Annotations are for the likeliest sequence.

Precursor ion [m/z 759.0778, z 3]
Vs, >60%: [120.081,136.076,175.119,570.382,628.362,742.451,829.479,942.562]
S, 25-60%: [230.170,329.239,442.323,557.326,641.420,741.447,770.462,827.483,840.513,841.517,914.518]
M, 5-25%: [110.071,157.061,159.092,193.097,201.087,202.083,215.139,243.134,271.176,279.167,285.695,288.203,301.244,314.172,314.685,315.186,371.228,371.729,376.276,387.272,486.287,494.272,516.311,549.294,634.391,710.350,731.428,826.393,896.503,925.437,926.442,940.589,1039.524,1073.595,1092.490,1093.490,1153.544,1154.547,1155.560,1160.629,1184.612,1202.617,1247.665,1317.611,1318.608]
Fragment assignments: 175.119: y(1) +R, 288.203: y(2) +L, 387.272: y(3) +V, 516.311: y(4) +E, 829.479: y(7) +AEI, 942.562: y(8) +L, 1073.595: y(9) +M, 1160.629: y(10) +S, 1247.665: y(11) +S, 329.239: b(1) +(tmt)-V, 442.323: b(2) +I, 570.382: b(3) +Q, 641.420: b(4) +A, 770.462: b(5) +E, 827.483: b(6) +G, 914.518: b(7) +S, 1202.617: b(10) +NSS, 271.176: y(2)-NH3, 896.503: b(7)-H2O, 1184.612: b(10)-H2O, 301.244: a(1), 314.172: int. LAE, 230.170: cleaved tag
ID: (tmt)-VIQAEGSNSSMLAEIEVLR (prob. 0.99)
Formula: C94[13C]4H168N25[15N]O33S
Calculated mass: 2274.2092 Da
Mass error: +1.0 ppm
Intensity explained: 43%
Bond coverage: 16 of 18
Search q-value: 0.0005
Source protein: Leucine zipper protein 1 (LUZP1, Q86V48)
Position in protein: 51-69

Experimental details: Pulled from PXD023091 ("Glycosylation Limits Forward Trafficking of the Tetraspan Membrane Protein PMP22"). Sample organism: Homo sapiens. Sample conditions: strain: HEK293; material: cell lysate; treatment: anti-myc co-immunoprecipitation (PMP22 bait); extract: anti-myc immunoprecipitate; method: TMT 6-plex, MudPIT LC-MS/MS. Digestion enzyme: trypsin. The peptide ions were fragmented by HCD.